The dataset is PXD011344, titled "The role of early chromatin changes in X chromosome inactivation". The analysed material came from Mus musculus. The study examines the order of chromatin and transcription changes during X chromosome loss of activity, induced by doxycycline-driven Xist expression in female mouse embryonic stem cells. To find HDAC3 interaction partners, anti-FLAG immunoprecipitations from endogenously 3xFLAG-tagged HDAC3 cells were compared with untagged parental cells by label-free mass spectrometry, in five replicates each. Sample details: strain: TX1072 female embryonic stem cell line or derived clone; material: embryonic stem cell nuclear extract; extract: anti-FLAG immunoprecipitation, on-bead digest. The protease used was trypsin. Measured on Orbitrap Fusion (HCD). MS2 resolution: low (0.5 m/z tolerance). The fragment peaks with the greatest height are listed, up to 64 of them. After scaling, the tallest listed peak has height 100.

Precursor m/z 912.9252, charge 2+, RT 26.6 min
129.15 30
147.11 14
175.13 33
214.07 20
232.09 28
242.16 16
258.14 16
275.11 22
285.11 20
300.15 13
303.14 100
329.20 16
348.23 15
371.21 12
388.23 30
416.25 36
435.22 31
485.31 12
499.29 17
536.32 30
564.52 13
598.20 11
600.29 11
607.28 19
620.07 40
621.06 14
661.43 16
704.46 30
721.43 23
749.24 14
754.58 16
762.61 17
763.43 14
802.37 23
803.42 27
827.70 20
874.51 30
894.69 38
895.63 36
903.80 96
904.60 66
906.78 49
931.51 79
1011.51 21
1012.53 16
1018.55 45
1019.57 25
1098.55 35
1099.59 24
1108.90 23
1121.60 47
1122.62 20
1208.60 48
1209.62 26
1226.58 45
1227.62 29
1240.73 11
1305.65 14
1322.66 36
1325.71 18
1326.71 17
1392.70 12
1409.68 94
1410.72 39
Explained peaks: 348.23 -> y4; 435.22 -> y5 +S; 536.32 -> y6 +T; 607.28 -> y7 +A; 721.43 -> y8 +N; 931.51 -> y10 +PL; 1018.55 -> y11 +S; 1121.60 -> y12 +C; 1208.60 -> y13 +S; 1322.66 -> y14 +N; 1409.68 -> y15 +S; 175.13 -> b2 +SS; 232.09 -> b3 +G; 303.14 -> b4 +A; 416.25 -> b5 +I; 704.46 -> b8 +SNS; 129.15 -> y1-18; 1305.65 -> y14-17; 1392.70 -> y15-17; 214.07 -> b3-18; 285.11 -> b4-18; 485.31 -> b6-18; 600.29 -> b7-17; 275.11 -> a4; 388.23 -> a5; 147.11 -> y1 or a2; 903.80 -> prec-18^2; 1019.57 -> y11+i; 1122.62 -> y12+i; 1209.62 -> y13+i; 1410.72 -> y15+i
Top candidate: SSGAISNSCSPLNATSGSGK
Estimated probability: 0.99
Theoretical neutral mass: 1823.8320 Da
Precursor error: +2.1 ppm
Bond coverage: 14 of 19
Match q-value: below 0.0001
Source protein: Spindle and centriole-associated protein 1 (Spice1, Q8C804)
Position in protein: 815-834
Protein's organism: Mus musculus
Order taken from the database: P11-L12, G17-K20